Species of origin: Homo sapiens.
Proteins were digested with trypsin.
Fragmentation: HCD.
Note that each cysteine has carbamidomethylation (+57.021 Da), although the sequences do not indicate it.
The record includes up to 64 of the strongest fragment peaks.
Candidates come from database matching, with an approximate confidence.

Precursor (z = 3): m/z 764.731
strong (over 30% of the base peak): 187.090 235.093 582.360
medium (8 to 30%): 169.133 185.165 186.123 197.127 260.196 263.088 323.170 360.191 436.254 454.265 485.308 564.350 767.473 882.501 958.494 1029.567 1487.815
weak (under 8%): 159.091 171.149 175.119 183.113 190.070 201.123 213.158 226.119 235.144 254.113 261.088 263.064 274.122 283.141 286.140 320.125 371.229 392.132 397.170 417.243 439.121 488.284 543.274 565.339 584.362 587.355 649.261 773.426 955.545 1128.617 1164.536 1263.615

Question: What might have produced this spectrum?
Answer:
* MMEN[+0.9840]GIKPVYVFDGKPPQLK 0.99

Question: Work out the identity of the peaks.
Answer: int(PV-CO) = 169.13; int(GK) = 186.12; int(PV) = 197.13; int(PQ) = 226.12; a(2) = 235.09; y(2) = 260.20; int(ME) = 261.09; b(2) = 263.09; int(N[+0.9840]GI) = 286.14; int(FDG) = 320.13; int(PPQ) = 323.17; int(PVY) = 360.19; y(3)-NH3 = 371.23; b(3) = 392.13; int(PPQL) = 436.25; y(4) = 485.31; int(KPVY) = 488.28; y(5)-NH3 = 565.34; y(5) = 582.36; y(7) = 767.47; y(8) = 882.50; y(9) = 1029.57; b(10) = 1164.54; b(11) = 1263.62; y(13) = 1487.82

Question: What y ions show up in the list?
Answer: y2, y4, y5, y7, y8, y9 and y13.

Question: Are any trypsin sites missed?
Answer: No missed sites.

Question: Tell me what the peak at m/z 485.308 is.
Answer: The signal at m/z 485.308 corresponds to y(4), namely the last 4 residues (PQLK), charge 1+.

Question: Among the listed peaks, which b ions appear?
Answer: b2, b3, b10 and b11.